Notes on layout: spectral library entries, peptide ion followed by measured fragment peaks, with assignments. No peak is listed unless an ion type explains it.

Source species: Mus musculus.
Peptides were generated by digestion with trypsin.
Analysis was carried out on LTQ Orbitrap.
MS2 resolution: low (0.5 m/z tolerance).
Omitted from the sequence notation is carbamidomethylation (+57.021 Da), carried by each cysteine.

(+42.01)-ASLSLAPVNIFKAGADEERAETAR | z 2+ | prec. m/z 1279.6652
547.44 <153> <y_5>, 585.31 <59> <b_6>, 686.36 <81> <y_6-NH3>, 814.44 <83> <y_7-H2O>, 832.61 <341> <y_7 or y_15 2+>
943.57 <378> <y_8-H2O>, 944.45 <223> <y_8-H2O 13C>, 961.57 <999> <y_8>, 962.51 <377> <y_8 13C>, 987.60 <138> <y_18 2+>
1008.54 <113> <b_10>, 1023.40 <184> <y_19 2+>, 1076.43 <73> <y_9>, 1204.57 <168> <y_11>, 1257.60 <365> <y_12-H2O>
1258.70 <522> <y_12-NH3>, 1265.79 <99> <b_12-H2O>, 1270.65 <867> <p-H2O 2+>, 1354.74 <88> <b_13>, 1533.80 <63> <y_14-NH3>
1580.81 <87> <b_16-NH3>, 1597.88 <839> <b_16>, 1598.79 <436> <b_16 13C>, 1956.97 <80> <y_18-NH3>, 1957.99 <99> <y_18-NH3 13C>
Match probability: 99%

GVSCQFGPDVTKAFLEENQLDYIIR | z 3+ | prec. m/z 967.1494
564.51 <270> <y_4>, 661.34 <156> <b_6-H2O or y_5-H2O>, 679.43 <452> <y_5>, 792.56 <256> <y_6>, 804.63 <236> <b_15 2+>
868.87 <197> <b_16 2+>, 876.78 <160> <y_14 2+>, 920.56 <314> <y_7>, 927.26 <266> <y_15 2+>, 933.35 <470> <b_17 2+>
1034.59 <312> <y_8>, 1054.51 <315> <b_19 2+>, 1111.32 <999> <y_19 2+ or b_20 2+>, 1163.75 <209> <y_9>, 1168.79 <483> <b_21 2+>
1184.85 <604> <y_20 2+>, 1292.70 <337> <y_10>, 1306.87 <558> <b_23 2+>, 1347.63 <220> <b_13>, 1348.71 <228> <b_13 13C>
Match probability: 99%